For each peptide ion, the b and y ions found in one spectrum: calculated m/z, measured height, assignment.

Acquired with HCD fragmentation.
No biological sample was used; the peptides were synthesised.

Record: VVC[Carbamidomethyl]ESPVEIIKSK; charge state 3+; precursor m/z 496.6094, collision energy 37
147.113 : 0.315 = y1
199.144 : 0.493 = b2
234.145 : 0.968 = y2
359.175 : 0.174 = b3
362.240 : 1.000 = y3
457.289 : 0.476 = y8(2+)
475.324 : 0.901 = y4
488.217 : 0.084 = b4
500.806 : 0.151 = y9(2+)
575.249 : 0.235 = b5
588.408 : 0.610 = y5
627.842 : 0.030 = b11(2+)
645.342 : 0.096 = y11(2+)
672.302 : 0.107 = b6
717.451 : 0.946 = y6
816.519 : 0.321 = y7
913.572 : 0.769 = y8
1000.604 : 0.534 = y9
1129.646 : 0.112 = y10

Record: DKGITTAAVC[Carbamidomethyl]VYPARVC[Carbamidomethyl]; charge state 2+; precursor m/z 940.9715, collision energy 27
179.048 : 0.064 = y1
244.129 : 0.181 = b2
301.151 : 0.176 = b3
414.235 : 0.366 = b4
434.218 : 0.069 = y3
505.255 : 0.048 = y4
515.282 : 0.180 = b5
602.308 : 0.972 = y5
616.330 : 0.142 = b6
687.367 : 0.228 = b7
758.404 : 0.293 = b8
765.371 : 0.564 = y6
802.417 : 0.162 = b15(2+)
819.411 : 0.027 = y15(2+)
851.951 : 0.304 = b16(2+)
857.473 : 0.339 = b9
864.440 : 0.211 = y7
883.458 : 0.259 = y16(2+)
1017.503 : 0.107 = b10
1024.470 : 0.994 = y8
1116.572 : 0.196 = b11
1123.539 : 0.580 = y9
1194.576 : 0.755 = y10
1265.613 : 0.466 = y11
1279.635 : 0.305 = b12
1366.661 : 0.530 = y12
1467.708 : 1.000 = y13
1580.792 : 0.067 = y14
1637.814 : 0.269 = y15

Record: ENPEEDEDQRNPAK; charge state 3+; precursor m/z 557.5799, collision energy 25
147.113 : 0.014 = y1
244.093 : 0.107 = b2
315.203 : 0.009 = y3
357.206 : 0.062 = y6(2+)
414.720 : 0.005 = y7(2+)
479.241 : 0.023 = y8(2+)
536.755 : 0.074 = y9(2+)
601.276 : 0.121 = y10(2+)
665.797 : 0.089 = y11(2+)
714.323 : 1.000 = y12(2+)
727.295 : 0.003 = b12(2+)
771.345 : 0.005 = y13(2+)

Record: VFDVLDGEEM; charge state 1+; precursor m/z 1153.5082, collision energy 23
247.144 : 0.033 = b2
362.171 : 0.176 = b3
461.239 : 0.310 = b4
574.324 : 0.424 = b5
580.192 : 0.153 = y5
689.350 : 0.479 = b6
693.276 : 0.477 = y6
746.372 : 0.126 = b7
792.344 : 0.093 = y7
875.415 : 1.000 = b8
907.371 : 0.088 = y8
1004.457 : 0.837 = b9

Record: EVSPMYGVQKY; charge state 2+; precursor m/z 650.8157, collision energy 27
182.081 : 0.100 = y1
229.118 : 0.315 = b2
310.176 : 0.289 = y2
316.150 : 0.138 = b3
413.203 : 0.007 = b4
438.235 : 0.133 = y3
444.718 : 0.022 = y7(2+)
493.244 : 1.000 = y8(2+)
536.760 : 0.695 = y9(2+)
544.244 : 0.024 = b5
586.294 : 0.009 = y10(2+)
594.325 : 0.437 = y5
707.307 : 0.039 = b6
757.388 : 0.431 = y6
764.328 : 0.041 = b7
863.397 : 0.040 = b8
888.428 : 0.151 = y7
985.481 : 0.928 = y8
991.455 : 0.040 = b9
1072.513 : 0.819 = y9
1171.582 : 0.010 = y10

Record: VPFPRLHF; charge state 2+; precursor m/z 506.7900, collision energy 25
166.086 : 0.048 = y1
197.128 : 0.106 = b2
303.145 : 0.021 = y2
335.195 : 0.014 = y5(2+)
344.197 : 0.052 = b3
408.729 : 0.106 = y6(2+)
416.229 : 0.005 = y3
424.250 : 0.121 = b7(2+)
457.256 : 1.000 = y7(2+)
572.330 : 0.007 = y4
597.351 : 0.004 = b5
669.383 : 0.311 = y5
710.435 : 0.013 = b6
816.452 : 0.229 = y6
847.494 : 0.020 = b7
913.504 : 0.105 = y7